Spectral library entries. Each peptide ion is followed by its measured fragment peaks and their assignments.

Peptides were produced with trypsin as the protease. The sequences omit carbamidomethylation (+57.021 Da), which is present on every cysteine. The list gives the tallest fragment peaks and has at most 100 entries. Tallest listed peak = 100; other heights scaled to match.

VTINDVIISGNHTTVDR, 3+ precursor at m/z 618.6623
101.071 | 13
102.055 | 4
110.071 | 32 [H immonium]
120.081 | 50
128.107 | 27
129.066 | 9
129.102 | 29
130.086 | 11
136.075 | 29
138.091 | 5
143.081 | 10
143.118 | 14
147.113 | 17
155.081 | 4
159.113 | 8
169.133 | 4
173.128 | 54 [a2]
175.119 | 44 [y1]
183.113 | 38 [b2-H2O]
185.164 | 13 [internal VI-CO]
187.107 | 10 [internal DV-CO]
187.144 | 52 [internal TI-CO]
188.103 | 13
197.128 | 4 [internal TI-H2O]
198.087 | 8
199.180 | 17
200.139 | 5 [internal IN-CO]
201.123 | 61 [b2]
202.082 | 5 [internal ND-CO]
211.107 | 10
213.159 | 16 [internal VI]
214.306 | 31
215.103 | 14 [internal DV]
215.139 | 16 [internal TI]
216.097 | 10
228.134 | 13 [internal IN]
230.077 | 32 [internal ND]
249.160 | 24
253.093 | 10
277.154 | 8
290.145 | 8 [y2]
294.181 | 9
296.196 | 15 [b3-H2O]
297.156 | 11
298.139 | 4
300.118 | 4
301.150 | 8
312.118 | 4
328.186 | 13 [internal DVI]
329.145 | 71 [internal NDV]
341.108 | 13
343.161 | 43 [internal IND]
359.118 | 8
365.217 | 9
389.214 | 4 [y3]
397.207 | 11
409.171 | 8
414.234 | 11
425.201 | 11
426.197 | 12
442.230 | 28 [internal INDV]
444.208 | 11 [internal TIND]
450.219 | 9 [y8++]
454.193 | 8
484.731 | 4 [y9-H2O++]
490.260 | 14 [y4]
493.735 | 36 [y9++]
503.293 | 14
509.788 | 9
510.290 | 10
525.266 | 8 [b5-H2O]
539.280 | 6
541.766 | 9 [y10-NH3++]
543.276 | 5 [b5]
550.277 | 47 [y10++]
591.311 | 20 [y5]
597.813 | 9 [y11-H2O++]
598.323 | 5
606.818 | 31 [y11++]
626.312 | 4
650.361 | 24
656.354 | 18 [y12++]
683.334 | 4
713.868 | 14 [y13++]
728.371 | 15 [y6]
765.388 | 52
770.889 | 19 [y14++]
813.382 | 9
842.318 | 8
842.410 | 9 [y7]
878.469 | 9
899.431 | 34 [y8]
960.429 | 15
968.456 | 5 [y9-H2O]
969.443 | 10 [y9-NH3]
986.464 | 100 [y9]
1031.466 | 4
1083.540 | 9
1099.547 | 70 [y10]
1212.633 | 40 [y11]
Assignment confidence: 99%

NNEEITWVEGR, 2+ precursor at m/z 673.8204
101.071 | 9
102.055 | 5 [E immonium]
110.071 | 17
120.081 | 23
129.066 | 2
129.102 | 17
130.086 | 4
136.076 | 15
147.113 | 9
157.133 | 5
165.102 | 10
171.113 | 2
173.128 | 2
175.119 | 16 [y1]
183.113 | 2
183.149 | 2
184.071 | 14
185.092 | 2
185.128 | 4
187.144 | 5 [internal IT-CO]
195.039 | 8
199.071 | 2
199.180 | 2
201.098 | 4 [a2]
201.123 | 5 [internal VE-CO]
212.066 | 21 [b2-NH3]
213.087 | 4
215.139 | 8 [internal IT]
216.098 | 4 [internal NE-CO]
223.107 | 9
226.081 | 2 [internal NE-H2O]
229.093 | 39 [b2]
229.118 | 2 [internal VE]
230.077 | 4
231.097 | 2 [internal EE-CO]
232.140 | 25 [y2]
241.082 | 2 [internal EE-H2O]
244.093 | 7 [internal NE]
244.165 | 7
251.102 | 4
258.144 | 5
259.092 | 4 [internal EE]
267.108 | 5
280.112 | 2
284.123 | 8
294.181 | 6
302.135 | 4
303.349 | 3
304.177 | 2
308.106 | 4
322.187 | 7
324.082 | 11
339.202 | 2
341.108 | 23 [b3-NH3]
358.135 | 24 [b3]
361.182 | 24 [y3]
371.137 | 4
373.135 | 5 [internal NEE]
379.160 | 2
383.119 | 2
397.208 | 2
409.205 | 3
429.173 | 2
435.114 | 6
442.156 | 7
443.225 | 2 [y4-NH3]
451.229 | 4
453.125 | 6
460.250 | 30 [y4]
470.150 | 17 [b4-NH3]
487.178 | 11 [b4]
564.252 | 2
582.258 | 14
582.359 | 6
618.354 | 5
641.334 | 2
646.329 | 38 [y5]
665.310 | 2 [precursor-NH3++]
680.357 | 5
711.323 | 7
729.363 | 2 [y6-H2O]
733.383 | 4
747.376 | 100 [y6]
834.429 | 19
842.453 | 4 [y7-H2O]
860.459 | 68 [y7]
897.400 | 21
906.461 | 4
910.412 | 6
933.498 | 19
971.489 | 8 [y8-H2O]
989.500 | 56 [y8]
1026.444 | 17
1039.453 | 7
1046.584 | 5
1100.533 | 8 [y9-H2O]
1118.545 | 42 [y9]
1199.489 | 4
1242.572 | 4
1243.563 | 4
Assignment confidence: 99%

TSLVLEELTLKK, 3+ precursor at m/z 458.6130
101.071 | 6
102.055 | 14 [E immonium]
104.053 | 14
110.071 | 32
112.087 | 6
112.112 | 6
116.071 | 10
120.081 | 100
129.102 | 56 [y1-H2O]
130.064 | 10
130.086 | 26 [y1-NH3]
136.075 | 43
141.102 | 6
143.081 | 8
143.118 | 15
147.113 | 37 [y1]
157.133 | 10
158.092 | 8
159.076 | 14
159.091 | 17
161.092 | 23 [a2]
169.133 | 8
170.060 | 6
171.112 | 11
173.128 | 26
175.119 | 48
182.129 | 16
183.113 | 18
183.149 | 6
185.128 | 8
185.165 | 41
187.071 | 8
187.107 | 10
187.144 | 15
189.087 | 17 [b2]
197.128 | 16
199.181 | 15
200.139 | 17
201.123 | 27
210.123 | 8
211.144 | 5
213.159 | 23
215.114 | 7
215.139 | 21
217.136 | 13
219.149 | 6
221.128 | 9
225.196 | 6
227.175 | 6
228.134 | 7
229.118 | 16
232.140 | 5
233.164 | 12
235.107 | 5
242.186 | 6
243.133 | 11
243.152 | 15
244.165 | 14
245.129 | 8
251.121 | 5
255.148 | 7
261.158 | 9
272.174 | 14
275.207 | 11 [y2]
283.143 | 6
284.159 | 10 [b3-H2O]
288.203 | 7
294.181 | 5
300.192 | 7
302.170 | 5 [b3]
304.161 | 7
310.175 | 7
388.292 | 6 [y3]
415.193 | 6
432.219 | 19
441.283 | 6
451.271 | 28
452.261 | 10
487.300 | 7 [y8++]
489.338 | 12 [y4]
499.210 | 11
507.813 | 24
516.314 | 5
521.728 | 5
545.304 | 14
573.333 | 27
591.750 | 10
602.424 | 7 [y5]
616.376 | 27
624.352 | 8
638.373 | 10
647.354 | 14
653.388 | 6
655.397 | 6
666.328 | 5
692.371 | 6
729.459 | 7
731.463 | 17 [y6]
860.507 | 22 [y7]
973.589 | 20 [y8]
Assignment confidence: 99%

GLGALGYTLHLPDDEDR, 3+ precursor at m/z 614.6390
101.071 | 4
102.055 | 3 [E immonium]
110.071 | 35 [H immonium]
115.086 | 4
120.081 | 26
129.102 | 16
136.075 | 43 [Y immonium]
143.118 | 79 [a2]
147.112 | 6
150.557 | 3
155.081 | 4
157.133 | 12 [internal AL-CO]
158.092 | 11 [y1-NH3]
159.091 | 3
169.133 | 13
171.112 | 37 [b2]
175.119 | 41 [y1]
183.112 | 5
185.128 | 7 [internal AL]
186.086 | 4
188.071 | 5
197.128 | 20 [internal TL-H2O]
199.180 | 4
201.123 | 12
205.096 | 7
207.113 | 3
213.086 | 6 [internal PD]
213.159 | 4
215.138 | 5 [internal TL]
223.155 | 5 [internal LH-CO]
226.117 | 4
228.133 | 39 [b3]
229.118 | 5
235.106 | 4
235.118 | 3
242.149 | 5 [internal LGA]
247.106 | 3
249.158 | 4
251.149 | 12 [internal LH]
271.176 | 19 [a4]
276.134 | 5
276.402 | 4
288.202 | 43
290.145 | 15 [y2]
299.170 | 21 [b4]
301.113 | 4
303.323 | 9
304.128 | 4 [internal GYT-H2O]
310.211 | 12
322.139 | 6 [internal GYT]
339.201 | 5
357.068 | 5
360.191 | 4
361.219 | 5
367.232 | 5
386.203 | 5
387.270 | 21
417.211 | 4
419.186 | 14 [y3]
460.285 | 6
498.721 | 14 [y8++]
531.324 | 15
534.214 | 13 [y4]
562.284 | 4
572.277 | 4
598.352 | 5
605.785 | 12 [y10++]
608.303 | 20
646.353 | 23
685.365 | 18
687.316 | 4 [y11++]
715.827 | 25 [y12++]
746.224 | 6
746.293 | 100 [y6]
772.368 | 17 [y13++]
798.445 | 4
809.417 | 30
819.397 | 12
836.397 | 18 [y15++]
859.379 | 29 [y7]
918.464 | 12
996.437 | 37 [y8]
1109.521 | 12 [y9]
1210.566 | 12 [y10]
Assignment confidence: 99%